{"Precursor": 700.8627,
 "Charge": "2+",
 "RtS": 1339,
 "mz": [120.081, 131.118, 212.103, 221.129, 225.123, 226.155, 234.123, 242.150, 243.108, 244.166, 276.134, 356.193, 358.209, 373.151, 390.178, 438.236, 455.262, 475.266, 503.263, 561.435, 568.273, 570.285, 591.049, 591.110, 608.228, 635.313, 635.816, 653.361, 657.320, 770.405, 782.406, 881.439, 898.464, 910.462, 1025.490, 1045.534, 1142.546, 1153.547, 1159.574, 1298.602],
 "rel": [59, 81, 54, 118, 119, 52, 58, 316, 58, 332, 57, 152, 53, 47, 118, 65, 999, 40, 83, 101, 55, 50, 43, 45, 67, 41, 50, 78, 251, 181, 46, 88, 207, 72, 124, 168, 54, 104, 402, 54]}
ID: IQNFQISDPNPK [99%]
Modifications: none
Molecular formula: C62H97N17O20
Theoretical neutral mass: 1399.7096 Da
Mass error: +0.9 ppm
Intensity explained: 79%
Source protein: Uncharacterized protein (SS50377_14410, V6LMH3)
Species: Spironucleus salmonicida
Ion assignments:
mz,ion
244.166,y_2
358.209,y_3
455.262,y_4
570.285,y_5
657.320,y_6
770.405,y_7
898.464,y_8
1045.534,y_9
1159.574,y_10
242.150,b_2
356.193,b_3
503.263,b_4
226.155,y_2-H2O
438.236,y_4-NH3
881.439,y_8-NH3
1142.546,y_10-NH3
635.313,y_11-H2O++
225.123,b_2-NH3
475.266,a_4
212.103,int. PN
243.108,int. QN
276.134,int. FQ
390.178,int. QNF
120.081,immonium F
635.816,y_11-H2O++ isotope
Probably mixed in: TFQDQETYLTR (2+, m/z 701.34): y_5 653.361, y_6 782.406, y_7 910.462, y_8 1025.490, y_9 1153.547

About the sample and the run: The sample derives from Spironucleus salmonicida. The study looks at the endocytic system of Giardia lamblia and related metamonads, including clathrin heavy chain (CHC) and light chain across lineages. For Spironucleus salmonicida, HA-tagged CHC interactors were identified by native (non-cross-linked) co-immunoprecipitation, with co-IPs from non-transgenic wild-type parasites as controls. Sample conditions: extract: native anti-HA co-immunoprecipitation eluate. Digestion enzyme: trypsin. Which instrument? Orbitrap Fusion Lumos.